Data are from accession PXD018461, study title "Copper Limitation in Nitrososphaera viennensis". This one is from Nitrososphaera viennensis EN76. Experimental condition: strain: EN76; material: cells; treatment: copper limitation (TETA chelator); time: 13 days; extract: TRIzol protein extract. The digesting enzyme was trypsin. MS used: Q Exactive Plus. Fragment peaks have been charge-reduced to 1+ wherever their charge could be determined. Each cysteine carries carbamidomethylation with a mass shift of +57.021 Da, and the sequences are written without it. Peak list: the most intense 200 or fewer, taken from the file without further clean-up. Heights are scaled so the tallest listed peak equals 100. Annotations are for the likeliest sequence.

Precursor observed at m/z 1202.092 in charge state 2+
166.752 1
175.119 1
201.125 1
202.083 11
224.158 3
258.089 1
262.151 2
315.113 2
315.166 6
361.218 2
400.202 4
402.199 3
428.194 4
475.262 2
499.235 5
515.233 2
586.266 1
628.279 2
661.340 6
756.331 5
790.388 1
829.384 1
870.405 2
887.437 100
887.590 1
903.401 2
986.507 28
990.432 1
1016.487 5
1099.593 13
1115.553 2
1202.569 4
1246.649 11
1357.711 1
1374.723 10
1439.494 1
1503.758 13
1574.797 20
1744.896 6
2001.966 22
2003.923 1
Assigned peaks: 175.119 (y1 +R) | 262.151 (y2 +S) | 361.218 (y3 +V) | 475.262 (y4 +N) | 661.340 (y5 +W) | 790.388 (y6 +E) | 887.437 (y7 +P) | 986.507 (y8 +V) | 1099.593 (y9 +I) | 1246.649 (y10 +F) | 1374.723 (y11 +Q) | 1503.758 (y12 +E) | 1574.797 (y13 +A) | 1744.896 (y15 +GL) | 2001.966 (y17 +PC) | 202.083 (b2 +SN) | 315.166 (b3 +I) | 402.199 (b4 +S) | 829.384 (b8) | 870.405 (y7-NH3) | 201.125 (IS internal) | 258.089 (PC internal) | 315.113 (PCG internal) | 428.194 (PCGL internal) | 499.235 (PCGLA internal) | 628.279 (PCGLAE internal)
First choice: SNISPCGLAEQFIVPEWNVSR [secure, 99%]
Molecular formula: C106H163N29O33S; Theoretical neutral mass: 2402.1689 Da; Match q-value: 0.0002; Protein: Putative NAD-dependent alcohol dehydrogenase (NVIE_008530, A0A060HHN2); Location: 108-128; Observed mass: 2402.169 Da; Order not shown by the fragments: S1-N2, P5-C6, G7-L8